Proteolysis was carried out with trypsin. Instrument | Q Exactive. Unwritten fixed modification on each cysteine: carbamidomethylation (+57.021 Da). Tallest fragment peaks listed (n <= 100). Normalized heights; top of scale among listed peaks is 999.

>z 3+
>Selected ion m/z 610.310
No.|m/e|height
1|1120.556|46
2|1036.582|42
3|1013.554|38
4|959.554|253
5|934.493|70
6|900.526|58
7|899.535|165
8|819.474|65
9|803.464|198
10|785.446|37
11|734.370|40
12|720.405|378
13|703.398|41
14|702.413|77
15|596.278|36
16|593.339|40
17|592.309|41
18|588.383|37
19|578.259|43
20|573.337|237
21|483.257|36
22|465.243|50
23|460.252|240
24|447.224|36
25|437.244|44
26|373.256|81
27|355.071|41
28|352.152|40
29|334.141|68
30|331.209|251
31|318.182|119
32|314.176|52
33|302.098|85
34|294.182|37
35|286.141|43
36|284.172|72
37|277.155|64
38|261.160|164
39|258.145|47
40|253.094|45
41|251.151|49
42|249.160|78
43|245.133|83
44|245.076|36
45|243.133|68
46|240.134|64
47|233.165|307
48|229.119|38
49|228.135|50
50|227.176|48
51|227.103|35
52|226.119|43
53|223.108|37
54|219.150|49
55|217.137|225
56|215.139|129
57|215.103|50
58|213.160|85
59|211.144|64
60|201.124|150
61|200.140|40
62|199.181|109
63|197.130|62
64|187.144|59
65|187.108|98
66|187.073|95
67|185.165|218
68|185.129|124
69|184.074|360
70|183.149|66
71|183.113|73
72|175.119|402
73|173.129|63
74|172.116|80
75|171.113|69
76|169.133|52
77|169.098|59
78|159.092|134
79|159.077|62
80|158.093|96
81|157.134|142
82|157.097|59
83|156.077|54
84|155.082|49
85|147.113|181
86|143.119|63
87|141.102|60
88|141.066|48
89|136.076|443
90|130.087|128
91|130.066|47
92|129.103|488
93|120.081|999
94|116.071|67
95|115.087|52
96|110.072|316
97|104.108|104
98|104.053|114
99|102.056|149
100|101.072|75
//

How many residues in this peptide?
It has 16 residues.

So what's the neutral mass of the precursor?
Result 1827.908 Da; calc: (m/z − 1.00728) × 3.

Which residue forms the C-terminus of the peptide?
Arginine [R].

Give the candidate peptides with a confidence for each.
MISTYLGEDVFLEGVR [near certain, 99%]

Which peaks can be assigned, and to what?
120.081 is Imm-F, 136.076 is Imm-Y, 175.119 is y1, 720.405 is y6, 331.209 is y3, 460.252 is y4, 573.337 is y5, 217.137 is a2, 102.056 is Imm-E, 104.053 is Imm-M, 158.093 is y1-NH3, 302.098 is int(GED), 245.133 is b2, 934.493 is y8, 334.141 is int(STY-H2O), 819.474 is y7, 1120.556 is y10, 286.141 is int(EGV), 352.152 is int(STY), 596.278 is b5, 447.224 is int(FLEG)

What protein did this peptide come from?
Aminopeptidase (NCU09228, Q7S394), residues 507 to 522.

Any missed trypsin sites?
Zero missed sites.